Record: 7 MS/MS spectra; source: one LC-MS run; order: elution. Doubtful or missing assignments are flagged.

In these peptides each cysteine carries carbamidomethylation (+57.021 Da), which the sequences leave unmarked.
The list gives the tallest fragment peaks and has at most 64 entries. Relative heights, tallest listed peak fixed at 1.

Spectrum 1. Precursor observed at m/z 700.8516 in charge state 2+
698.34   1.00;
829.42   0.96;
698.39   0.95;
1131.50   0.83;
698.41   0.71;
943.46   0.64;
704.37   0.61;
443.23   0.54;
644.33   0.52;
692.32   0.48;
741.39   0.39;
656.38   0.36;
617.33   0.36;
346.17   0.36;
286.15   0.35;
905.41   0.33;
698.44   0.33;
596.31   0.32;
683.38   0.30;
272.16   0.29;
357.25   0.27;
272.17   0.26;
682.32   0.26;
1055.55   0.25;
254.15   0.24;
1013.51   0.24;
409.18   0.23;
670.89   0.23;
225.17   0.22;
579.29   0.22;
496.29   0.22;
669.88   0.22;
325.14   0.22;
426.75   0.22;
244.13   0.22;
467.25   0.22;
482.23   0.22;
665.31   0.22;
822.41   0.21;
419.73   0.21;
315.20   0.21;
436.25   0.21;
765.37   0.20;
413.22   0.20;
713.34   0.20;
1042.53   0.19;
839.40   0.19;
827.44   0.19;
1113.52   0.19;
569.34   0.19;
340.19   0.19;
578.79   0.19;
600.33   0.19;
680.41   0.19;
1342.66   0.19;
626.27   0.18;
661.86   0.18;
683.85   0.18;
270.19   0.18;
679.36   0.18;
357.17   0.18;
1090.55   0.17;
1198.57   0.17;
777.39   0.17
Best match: RIPEYYPYGSR
Probability correct: 0.90
Annotation: y4 482.23 | b4 496.29 | y5 579.29 | b6 822.41 | y7 905.41 | y9-H2O 1113.52 | y9 1131.50
Probably co-isolated: DLQVNPSPSAQSR [z=2] - b3 357.17 | y8 829.42 | y9 943.46 | y10 1042.53

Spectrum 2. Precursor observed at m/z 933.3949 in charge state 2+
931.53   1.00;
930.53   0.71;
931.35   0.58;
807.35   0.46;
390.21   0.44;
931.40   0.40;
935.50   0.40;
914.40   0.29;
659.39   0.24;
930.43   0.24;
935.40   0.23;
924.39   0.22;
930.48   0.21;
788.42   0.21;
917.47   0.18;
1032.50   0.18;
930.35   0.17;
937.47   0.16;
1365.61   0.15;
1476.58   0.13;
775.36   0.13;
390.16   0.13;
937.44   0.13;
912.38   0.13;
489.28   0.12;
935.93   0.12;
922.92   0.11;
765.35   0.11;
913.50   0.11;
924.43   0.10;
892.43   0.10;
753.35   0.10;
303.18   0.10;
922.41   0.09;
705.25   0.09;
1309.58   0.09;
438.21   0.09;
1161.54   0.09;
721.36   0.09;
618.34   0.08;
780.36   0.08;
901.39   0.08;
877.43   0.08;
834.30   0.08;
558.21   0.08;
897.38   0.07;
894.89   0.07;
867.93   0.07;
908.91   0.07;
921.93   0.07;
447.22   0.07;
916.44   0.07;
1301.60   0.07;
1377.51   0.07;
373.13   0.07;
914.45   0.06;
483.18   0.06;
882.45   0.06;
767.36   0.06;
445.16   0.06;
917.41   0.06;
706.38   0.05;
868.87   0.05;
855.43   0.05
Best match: GADEQGM[Oxidation]EDEEGLVSQR
Probability correct: 0.99
Annotation: y2 303.18 | b4 373.13 | y3 390.21 | b5-H2O 483.18 | y4 489.28 | b6 558.21 | y6 659.39 | b7 705.25 | y7 788.42 | b8 834.30 | parent-CH4SO++ 901.39 | y8 917.47 | parent-H2O++ 924.39 | y9 1032.50 | y10 1161.54 | y12-CH4SO 1301.60 | y12 1365.61 | b13 1377.51 | b14 1476.58

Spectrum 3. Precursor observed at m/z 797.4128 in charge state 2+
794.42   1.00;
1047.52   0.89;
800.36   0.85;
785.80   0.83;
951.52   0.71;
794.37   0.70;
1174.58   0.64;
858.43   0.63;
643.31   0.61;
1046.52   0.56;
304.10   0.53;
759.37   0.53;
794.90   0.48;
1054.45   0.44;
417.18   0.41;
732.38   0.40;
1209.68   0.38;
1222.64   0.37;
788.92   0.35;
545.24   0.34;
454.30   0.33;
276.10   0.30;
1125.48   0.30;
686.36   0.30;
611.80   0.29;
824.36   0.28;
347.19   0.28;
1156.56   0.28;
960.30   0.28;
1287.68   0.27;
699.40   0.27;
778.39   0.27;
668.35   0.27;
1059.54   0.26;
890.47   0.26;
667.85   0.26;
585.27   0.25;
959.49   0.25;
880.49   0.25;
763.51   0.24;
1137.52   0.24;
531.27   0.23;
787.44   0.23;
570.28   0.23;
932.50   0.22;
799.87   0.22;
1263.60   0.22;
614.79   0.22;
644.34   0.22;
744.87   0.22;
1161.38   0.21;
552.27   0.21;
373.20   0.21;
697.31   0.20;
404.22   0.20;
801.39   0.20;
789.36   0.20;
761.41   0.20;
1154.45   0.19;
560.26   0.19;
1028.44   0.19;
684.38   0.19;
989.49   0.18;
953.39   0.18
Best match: AGDKDGVAYTLVTQR
Probability correct: 0.90
Annotation: y3 404.22 | b7 643.31 | b8-NH3 697.31 | y6-H2O 699.40 | parent-NH3++ 788.92 | y7 880.49 | y8 951.52 | y11 1222.64
Probably co-isolated: SSSASEDSISNLAEAK [z=2] - y7 732.38 | y9 932.50 | y10 1047.52 | y12 1263.60

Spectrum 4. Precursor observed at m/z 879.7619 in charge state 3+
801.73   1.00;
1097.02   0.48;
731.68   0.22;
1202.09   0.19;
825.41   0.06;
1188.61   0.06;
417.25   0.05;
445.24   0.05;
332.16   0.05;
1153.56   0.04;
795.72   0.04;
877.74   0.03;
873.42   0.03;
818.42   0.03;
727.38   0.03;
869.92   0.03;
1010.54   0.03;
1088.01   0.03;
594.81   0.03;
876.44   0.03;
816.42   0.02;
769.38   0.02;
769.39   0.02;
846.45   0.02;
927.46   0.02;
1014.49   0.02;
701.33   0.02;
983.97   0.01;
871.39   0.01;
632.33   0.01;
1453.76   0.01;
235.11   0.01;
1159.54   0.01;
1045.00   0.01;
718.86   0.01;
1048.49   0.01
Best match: YAPLPEDLHTVSNWSGTHEVQTR
Probability correct: 0.99
Annotation: b2 235.11 | b3 332.16 | a4 417.25 | b4 445.24 | y5 632.33 | y12++ 701.33 | y6 769.39 | y21+++ 801.73 | y22+++ 825.41 | y15++ 869.92 | y8 927.46 | y17++ 983.97 | y9 1014.49 | y18++ 1048.49 | y19-H2O++ 1088.01 | y19++ 1097.02 | y20++ 1153.56 | y21++ 1202.09

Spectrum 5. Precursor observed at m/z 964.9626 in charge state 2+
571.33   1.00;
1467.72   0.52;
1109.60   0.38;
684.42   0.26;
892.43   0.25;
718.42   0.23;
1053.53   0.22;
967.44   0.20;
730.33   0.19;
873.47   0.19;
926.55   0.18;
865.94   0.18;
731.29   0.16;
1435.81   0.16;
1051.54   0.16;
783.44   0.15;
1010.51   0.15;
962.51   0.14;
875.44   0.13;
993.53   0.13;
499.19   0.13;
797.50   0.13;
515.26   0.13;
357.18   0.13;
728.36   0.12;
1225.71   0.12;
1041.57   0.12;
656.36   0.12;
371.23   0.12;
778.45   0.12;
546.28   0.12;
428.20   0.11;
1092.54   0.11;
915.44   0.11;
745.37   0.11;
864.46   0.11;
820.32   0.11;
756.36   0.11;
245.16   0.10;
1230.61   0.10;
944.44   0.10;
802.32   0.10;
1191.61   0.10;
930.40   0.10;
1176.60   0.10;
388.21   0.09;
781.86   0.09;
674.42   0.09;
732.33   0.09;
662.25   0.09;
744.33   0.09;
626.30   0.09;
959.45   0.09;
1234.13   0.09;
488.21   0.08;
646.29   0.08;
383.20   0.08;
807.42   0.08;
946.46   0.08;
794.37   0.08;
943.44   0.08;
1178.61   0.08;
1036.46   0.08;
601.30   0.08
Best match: [Gln->pyro-Glu]-QWGSGYSAPYAFIETLR
Probability correct: 0.90
Annotation: b5 499.19 | b6 662.25 | b7-H2O 731.29 | y6 778.45 | b8-H2O 802.32 | y15-H2O++ 807.42 | b8 820.32 | y9 1109.60

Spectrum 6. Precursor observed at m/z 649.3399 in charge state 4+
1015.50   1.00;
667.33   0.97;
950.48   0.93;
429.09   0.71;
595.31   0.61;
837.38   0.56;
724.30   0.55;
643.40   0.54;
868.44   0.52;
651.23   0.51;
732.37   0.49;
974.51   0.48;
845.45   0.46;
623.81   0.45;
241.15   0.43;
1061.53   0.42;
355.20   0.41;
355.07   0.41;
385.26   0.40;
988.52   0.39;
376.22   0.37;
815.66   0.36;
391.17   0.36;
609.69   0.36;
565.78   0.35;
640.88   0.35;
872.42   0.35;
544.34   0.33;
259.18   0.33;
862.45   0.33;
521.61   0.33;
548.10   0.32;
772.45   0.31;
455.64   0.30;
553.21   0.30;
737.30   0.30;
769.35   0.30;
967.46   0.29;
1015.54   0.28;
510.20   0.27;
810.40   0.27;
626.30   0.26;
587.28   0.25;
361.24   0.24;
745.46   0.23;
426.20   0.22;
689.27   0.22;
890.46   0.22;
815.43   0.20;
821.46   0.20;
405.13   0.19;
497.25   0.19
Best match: DDVWHALIVVISNASELHGYTVR
Probability correct: 0.90
Annotation: y5 595.31 | y11++ 623.81 | y12++ 667.33 | b6 724.30 | y6 732.37 | b7 837.38 | y7 845.45 | b8 950.48 | y8 974.51 | y9 1061.53

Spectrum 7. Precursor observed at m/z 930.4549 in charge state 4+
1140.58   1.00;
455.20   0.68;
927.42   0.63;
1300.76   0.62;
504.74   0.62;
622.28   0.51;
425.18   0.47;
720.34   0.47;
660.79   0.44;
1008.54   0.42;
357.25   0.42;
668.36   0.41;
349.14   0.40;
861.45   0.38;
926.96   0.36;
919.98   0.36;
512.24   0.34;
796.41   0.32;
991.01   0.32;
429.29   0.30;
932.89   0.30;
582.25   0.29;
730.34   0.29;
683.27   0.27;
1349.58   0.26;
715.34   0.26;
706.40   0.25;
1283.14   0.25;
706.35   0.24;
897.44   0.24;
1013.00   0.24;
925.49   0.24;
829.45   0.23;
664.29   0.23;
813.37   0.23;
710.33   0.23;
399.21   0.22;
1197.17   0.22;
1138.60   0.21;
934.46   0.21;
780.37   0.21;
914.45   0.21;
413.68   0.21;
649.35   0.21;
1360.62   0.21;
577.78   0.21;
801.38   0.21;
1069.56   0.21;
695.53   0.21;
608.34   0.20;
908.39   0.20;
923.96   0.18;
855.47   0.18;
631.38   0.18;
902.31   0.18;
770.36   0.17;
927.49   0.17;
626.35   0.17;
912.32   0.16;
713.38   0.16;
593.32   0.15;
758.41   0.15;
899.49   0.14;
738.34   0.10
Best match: HHEFQFTVQDGIDAIEEVIYHIETYDVTTIR
Probability correct: 0.60
Annotation: b6++ 413.68 | b7-H2O++ 455.20 | b8-H2O++ 504.74 | b9++ 577.78 | b12++ 720.34 | b14++ 813.37 | b7 927.42 | y16++ 991.01 | y19++ 1140.58 | y22++ 1283.14

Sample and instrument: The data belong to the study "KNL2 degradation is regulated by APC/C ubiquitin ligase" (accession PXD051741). The sample was sourced from Arabidopsis thaliana. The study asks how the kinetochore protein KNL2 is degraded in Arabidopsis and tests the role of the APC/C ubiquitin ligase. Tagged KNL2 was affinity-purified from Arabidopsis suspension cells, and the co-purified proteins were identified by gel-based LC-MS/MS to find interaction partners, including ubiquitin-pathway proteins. Sample conditions: extract: IgG bead affinity purification, in-gel tryptic digest. The proteins had been digested by trypsin. These spectra were measured on maXis.